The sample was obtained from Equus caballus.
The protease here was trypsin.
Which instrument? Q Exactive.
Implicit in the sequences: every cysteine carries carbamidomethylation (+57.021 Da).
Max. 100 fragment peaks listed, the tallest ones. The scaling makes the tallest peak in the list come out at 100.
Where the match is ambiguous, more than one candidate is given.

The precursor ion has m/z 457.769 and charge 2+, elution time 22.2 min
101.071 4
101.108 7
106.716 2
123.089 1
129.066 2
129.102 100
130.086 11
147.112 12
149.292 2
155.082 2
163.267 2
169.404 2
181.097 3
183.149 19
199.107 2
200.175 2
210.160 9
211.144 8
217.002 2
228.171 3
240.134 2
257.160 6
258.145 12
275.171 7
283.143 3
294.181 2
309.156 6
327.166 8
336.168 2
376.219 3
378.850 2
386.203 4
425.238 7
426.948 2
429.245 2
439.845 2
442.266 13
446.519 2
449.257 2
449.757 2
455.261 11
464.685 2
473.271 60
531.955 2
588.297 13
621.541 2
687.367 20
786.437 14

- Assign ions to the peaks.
  y1 (147.112), y2 (275.171), y3 (376.219), y4 (473.271), y5 (588.297), y6 (687.367), y7 (786.437), b2 (228.171), b4 (442.266), y1-H2O (129.102), y1-NH3 (130.086), y2-H2O (257.160), y2-NH3 (258.145), y4-H2O (455.261), b2-H2O (210.160), b2-NH3 (211.144), b4-NH3 (425.238), a1 (101.108), a2 (200.175), p-NH3++ (449.257), int. PT-H2O (181.097), int. PT (199.107), int. PTQ-H2O (309.156), int. PTQ (327.166), imm(Q) (101.071), p-NH3++ isotope (449.757)

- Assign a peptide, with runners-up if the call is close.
  1. KVVDPTQK	0.99

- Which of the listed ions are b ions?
  b2 and b4.

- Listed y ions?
  y1, y2, y3, y4, y5, y6 and y7.